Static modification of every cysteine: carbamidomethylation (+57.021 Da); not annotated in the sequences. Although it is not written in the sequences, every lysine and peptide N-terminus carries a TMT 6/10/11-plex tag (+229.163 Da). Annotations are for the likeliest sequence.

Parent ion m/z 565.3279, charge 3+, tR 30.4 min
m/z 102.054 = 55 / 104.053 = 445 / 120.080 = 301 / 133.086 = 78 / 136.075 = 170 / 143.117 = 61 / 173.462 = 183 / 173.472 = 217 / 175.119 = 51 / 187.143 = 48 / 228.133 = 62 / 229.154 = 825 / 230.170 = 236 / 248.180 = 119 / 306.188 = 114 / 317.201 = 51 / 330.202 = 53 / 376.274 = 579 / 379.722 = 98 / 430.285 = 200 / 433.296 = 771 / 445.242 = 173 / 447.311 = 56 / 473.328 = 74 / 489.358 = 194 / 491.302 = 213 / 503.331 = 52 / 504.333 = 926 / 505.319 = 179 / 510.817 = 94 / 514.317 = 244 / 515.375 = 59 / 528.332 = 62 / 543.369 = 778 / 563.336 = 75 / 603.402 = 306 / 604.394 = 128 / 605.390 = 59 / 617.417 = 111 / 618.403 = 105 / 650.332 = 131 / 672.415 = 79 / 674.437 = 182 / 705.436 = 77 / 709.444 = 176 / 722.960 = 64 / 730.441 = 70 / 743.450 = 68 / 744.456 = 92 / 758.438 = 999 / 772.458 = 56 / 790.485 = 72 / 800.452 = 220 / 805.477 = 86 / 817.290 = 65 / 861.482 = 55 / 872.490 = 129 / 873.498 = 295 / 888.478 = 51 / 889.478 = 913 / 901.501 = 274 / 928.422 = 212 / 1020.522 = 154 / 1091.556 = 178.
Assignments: 376.274 y1 +K; 433.296 y2 +G; 504.333 y3 +A; 603.402 y4 +V; 674.437 y5 +A; 805.477 y6 +M; 514.317 b3 +VNA; 758.438 b5 +PF; 889.478 b6 +M; 1020.522 b7 +M; 1091.556 b8 +A; 730.441 a5; 861.482 a6; 228.133 internal VAG; 104.053 M immonium; 120.080 F immonium; 230.170 whole tag
Leading candidate: VNAPFMMAVAGK
Match confidence: 90%
Error: +9.3 ppm | Backbone bonds with an ion: 8 of 11 | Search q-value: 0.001 | Organism: Chaetomium thermophilum | Order not shown by the fragments: V1-A3, P4-F5

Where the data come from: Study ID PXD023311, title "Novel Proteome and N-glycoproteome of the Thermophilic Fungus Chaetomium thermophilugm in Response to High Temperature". Sample from Thermochaetoides thermophila. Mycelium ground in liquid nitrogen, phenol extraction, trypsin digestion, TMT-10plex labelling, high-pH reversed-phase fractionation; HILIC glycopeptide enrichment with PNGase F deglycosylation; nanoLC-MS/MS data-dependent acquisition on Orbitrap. Recorded for this sample: strain: CGMCC 3.17990; material: mycelium; medium: CCM medium; time: 3 days growth; temperature: 30, 50 and 55 °C mixed in one TMT set; fraction: 15. Digestion: trypsin. How were the spectra acquired? On Q Exactive Plus, using HCD.